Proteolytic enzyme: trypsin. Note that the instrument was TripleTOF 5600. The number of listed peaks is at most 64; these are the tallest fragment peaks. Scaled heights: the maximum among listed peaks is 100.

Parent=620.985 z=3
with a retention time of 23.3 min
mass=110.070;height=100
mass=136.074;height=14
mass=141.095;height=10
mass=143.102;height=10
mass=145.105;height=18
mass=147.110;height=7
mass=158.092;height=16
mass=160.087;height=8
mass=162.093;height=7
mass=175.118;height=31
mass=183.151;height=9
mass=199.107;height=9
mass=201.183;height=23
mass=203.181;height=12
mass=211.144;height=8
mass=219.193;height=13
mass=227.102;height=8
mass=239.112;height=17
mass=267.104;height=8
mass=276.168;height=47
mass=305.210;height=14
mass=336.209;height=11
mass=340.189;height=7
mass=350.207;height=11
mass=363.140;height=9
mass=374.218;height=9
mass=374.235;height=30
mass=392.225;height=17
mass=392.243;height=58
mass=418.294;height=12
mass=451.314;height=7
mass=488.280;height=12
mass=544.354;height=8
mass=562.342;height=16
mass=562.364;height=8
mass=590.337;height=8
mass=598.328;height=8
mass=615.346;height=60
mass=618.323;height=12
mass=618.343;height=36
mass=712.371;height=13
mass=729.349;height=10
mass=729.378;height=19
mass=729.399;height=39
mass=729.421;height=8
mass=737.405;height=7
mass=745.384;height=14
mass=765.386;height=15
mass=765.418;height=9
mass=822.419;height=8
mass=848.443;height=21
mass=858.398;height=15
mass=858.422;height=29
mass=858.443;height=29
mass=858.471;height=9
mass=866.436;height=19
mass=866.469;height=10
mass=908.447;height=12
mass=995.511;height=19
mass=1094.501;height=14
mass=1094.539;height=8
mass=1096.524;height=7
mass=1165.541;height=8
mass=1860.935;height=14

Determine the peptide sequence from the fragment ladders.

At charge 3+, a precursor m/z of 620.985 gives a neutral mass of 1859.933 Da.

y ladder from the C-terminus, baseline water + proton = 19.018:
y1 175.118: +156.100 = R
y2 276.168: +101.050 = T
y ion 615.346: +339.178 = an unassigned stretch
y ion 729.399: +114.053 = N
y ion 858.422: +129.023 = E
y ion 1096.524: +238.102 = a mass that would fit H + T
Remaining mass between the last y ion and MH+: 764.42 = an unassigned stretch

b ladder, starting at 1.007 for a proton, read from the N-terminus:
b1 392.243: +391.236 = S with the terminal +304.21
b3 618.343: +226.100 = a mass that would fit E + P
b4 765.418: +147.075 = F
b5 866.469: +101.051 = T

Given the precursor mass, the b ion at 866.469 and the y ion at 858.422 break bonds that are 137.06 apart: H

These singly charged ions give only part of the sequence: (+304.21)-S<226.100>FTHEN<339.178>TR.

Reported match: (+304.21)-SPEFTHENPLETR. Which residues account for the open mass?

226.100 Da is PE, whose residues add up to 226.095.
339.178 Da is PLE, whose residues add up to 339.179.
Whole peptide: calculated 1859.932 Da, measured 1859.933.

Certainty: 0.99
Annotation: y1 = 175.12; y2 = 276.17; y5 = 615.35; y6 = 729.40; y7 = 858.42; y9 = 1096.52; b1 = 392.24; b3 = 618.34; b4 = 765.42; b5 = 866.47; y1-NH3 = 158.09; y5-NH3 = 598.33; y6-NH3 = 712.37; b5-H2O = 848.44; a3 = 590.34; parent = 1860.94; internal-PL-CO = 183.15; internal-PE-CO = 199.11; internal-PL = 211.14; internal-PE = 227.10; internal-TH = 239.11; internal-PLE = 340.19; immonium H = 110.07